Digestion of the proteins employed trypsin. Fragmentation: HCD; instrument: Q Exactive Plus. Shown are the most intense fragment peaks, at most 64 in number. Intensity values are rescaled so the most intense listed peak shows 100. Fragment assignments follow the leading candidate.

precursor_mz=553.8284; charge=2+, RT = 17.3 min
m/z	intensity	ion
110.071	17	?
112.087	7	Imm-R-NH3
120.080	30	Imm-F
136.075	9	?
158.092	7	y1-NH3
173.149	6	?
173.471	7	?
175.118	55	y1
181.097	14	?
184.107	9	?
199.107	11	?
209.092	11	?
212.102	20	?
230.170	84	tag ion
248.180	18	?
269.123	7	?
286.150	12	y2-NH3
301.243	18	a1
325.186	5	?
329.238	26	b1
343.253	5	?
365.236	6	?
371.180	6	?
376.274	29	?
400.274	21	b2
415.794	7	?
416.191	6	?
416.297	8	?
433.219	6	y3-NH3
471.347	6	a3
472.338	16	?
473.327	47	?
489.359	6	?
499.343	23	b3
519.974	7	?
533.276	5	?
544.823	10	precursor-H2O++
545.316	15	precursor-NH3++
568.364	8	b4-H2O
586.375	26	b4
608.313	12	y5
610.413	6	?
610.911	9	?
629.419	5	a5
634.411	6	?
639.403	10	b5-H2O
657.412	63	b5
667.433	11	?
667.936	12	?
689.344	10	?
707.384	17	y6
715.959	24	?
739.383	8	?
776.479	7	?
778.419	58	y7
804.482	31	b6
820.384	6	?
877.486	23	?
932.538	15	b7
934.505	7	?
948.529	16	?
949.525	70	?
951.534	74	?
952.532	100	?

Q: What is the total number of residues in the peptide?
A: 8 residues long.

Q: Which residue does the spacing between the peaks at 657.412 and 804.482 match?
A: Gap 147.070: phenylalanine (F), residue mass 147.068.

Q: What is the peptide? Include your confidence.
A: [TMT6plex]-VAVSAFQR
Confidence in the match: high, 99%

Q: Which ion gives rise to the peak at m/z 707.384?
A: m/z 707.384: y6, the last 6 residues (VSAFQR), charge 1+.

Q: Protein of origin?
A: Sec39 domain-containing protein (CTHT_0065010, G0SG47, Chaetomium thermophilum), residues 188 to 195.

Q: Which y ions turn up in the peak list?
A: y1, y5, y6 and y7.